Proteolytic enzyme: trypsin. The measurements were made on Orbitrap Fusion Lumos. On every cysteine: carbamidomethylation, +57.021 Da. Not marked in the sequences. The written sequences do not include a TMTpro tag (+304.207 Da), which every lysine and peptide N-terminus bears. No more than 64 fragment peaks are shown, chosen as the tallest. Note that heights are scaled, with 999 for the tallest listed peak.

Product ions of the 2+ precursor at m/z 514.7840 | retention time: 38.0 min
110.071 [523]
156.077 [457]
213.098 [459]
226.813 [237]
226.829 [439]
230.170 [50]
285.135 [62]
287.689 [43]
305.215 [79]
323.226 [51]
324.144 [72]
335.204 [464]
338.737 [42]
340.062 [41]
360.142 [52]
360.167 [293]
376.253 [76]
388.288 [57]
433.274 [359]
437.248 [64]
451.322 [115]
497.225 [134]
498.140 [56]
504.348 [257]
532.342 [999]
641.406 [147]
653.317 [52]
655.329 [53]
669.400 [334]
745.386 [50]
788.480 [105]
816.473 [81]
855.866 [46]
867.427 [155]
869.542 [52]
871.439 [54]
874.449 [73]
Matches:
#1 AGVHFGH: 99%
Mods: only the fixed ones
Chemical formula: C41[13C]7H70N12[15N]2O11
Theoretical neutral mass: 1027.5524 Da
Precursor error: +1.0 ppm
Bond coverage: 6 of 6
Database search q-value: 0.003
Organism: Bdellovibrio bacteriovorus
Peak identities: 110.07 immonium H | 156.08 y1 | 213.10 y2 | 285.14 internal HF | 305.22 tag ion | 335.20 b4(2+) | 360.17 y3 | 376.25 b1 | 433.27 b2 | 437.25 b6(2+) | 497.23 y4 | 504.35 a3 | 532.34 b3 | 641.41 a4 | 653.32 y6 | 669.40 b4 | 788.48 a5 | 816.47 b5